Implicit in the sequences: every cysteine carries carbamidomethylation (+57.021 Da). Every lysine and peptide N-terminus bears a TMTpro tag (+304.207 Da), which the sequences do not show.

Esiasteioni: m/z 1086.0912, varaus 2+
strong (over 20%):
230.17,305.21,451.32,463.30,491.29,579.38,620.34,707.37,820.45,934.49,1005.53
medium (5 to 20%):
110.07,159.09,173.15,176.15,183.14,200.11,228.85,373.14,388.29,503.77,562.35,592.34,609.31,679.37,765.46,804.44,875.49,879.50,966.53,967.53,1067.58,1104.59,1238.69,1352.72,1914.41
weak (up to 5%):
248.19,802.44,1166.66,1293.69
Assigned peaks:
451.32 y1
579.38 y2
765.46 y3
879.50 y4
966.53 y5
1067.58 y6
1166.66 y7
491.29 b1
620.34 b2
707.37 b3
820.45 b4
934.49 b5
1005.53 b6
1104.59 b7
562.35 y2-NH3
802.44 b4-H2O
463.30 a1
592.34 a2
679.37 a3
305.21 whole tag
Proposed peptides:
1. WESLNAVTSNWQK (confidence 0.99)
Molecular formula: C86[13C]14H153N21[15N]4O28
Precursor error: +0.5 ppm
Intensity explained: 70%
Organism: Homo sapiens
Measured neutral mass: 2170.168 Da
Order not shown by the fragments: none

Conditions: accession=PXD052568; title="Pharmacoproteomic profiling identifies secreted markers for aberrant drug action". The sample comes from Homo sapiens. Sample details: strain: HepaRG. Digestion protease: trypsin.